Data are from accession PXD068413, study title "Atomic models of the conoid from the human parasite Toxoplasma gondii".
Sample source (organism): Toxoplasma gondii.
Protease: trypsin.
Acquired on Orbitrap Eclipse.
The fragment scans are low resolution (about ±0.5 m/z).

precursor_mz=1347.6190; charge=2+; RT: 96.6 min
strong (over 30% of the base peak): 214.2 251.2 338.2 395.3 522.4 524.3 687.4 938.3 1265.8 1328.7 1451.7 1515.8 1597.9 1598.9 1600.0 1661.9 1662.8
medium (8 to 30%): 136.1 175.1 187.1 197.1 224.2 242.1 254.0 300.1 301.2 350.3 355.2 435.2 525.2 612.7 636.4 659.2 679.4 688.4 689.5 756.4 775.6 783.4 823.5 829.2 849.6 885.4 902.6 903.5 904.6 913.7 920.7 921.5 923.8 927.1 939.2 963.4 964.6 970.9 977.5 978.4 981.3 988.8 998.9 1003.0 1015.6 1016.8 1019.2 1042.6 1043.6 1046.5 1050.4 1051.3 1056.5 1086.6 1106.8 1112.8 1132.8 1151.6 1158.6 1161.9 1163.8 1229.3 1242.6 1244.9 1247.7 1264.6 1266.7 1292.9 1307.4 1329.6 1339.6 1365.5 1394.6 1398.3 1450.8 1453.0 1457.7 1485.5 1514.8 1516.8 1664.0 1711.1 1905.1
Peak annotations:
y1: 175.1
y3: 435.2
y4: 522.4
y5: 636.4
y6: 783.4
y9: 1112.8
y11: 1328.7
y12: 1457.7
y13: 1514.8
y14: 1661.9
b2: 242.1
b3: 355.2
b8: 920.7
b2-H2O: 224.2
b4-NH3: 395.3
b5-NH3: 524.3
b6-NH3: 687.4
b8-H2O: 902.6
b9-H2O: 1015.6
b10-NH3: 1163.8
a2: 214.2
imm. Y: 136.1
b5-NH3 iso1: 525.2
b6-NH3 iso1: 688.4
y11 iso1: 1329.6
Sequence: QLLGEYSEIFGESEAEEFNSM[Oxidation]LR
Probability: 0.99
Other possibilities: none found
PTMs: oxidation on M21; Molecular formula: C117H176N28O43S; Precursor error: +2.5 ppm; Backbone bonds with an ion: 13 of 22; Species: Toxoplasma gondii; Stretches of unproven order: Q1-L2, G4-E8, S13-E14, A15-E17, M21-L22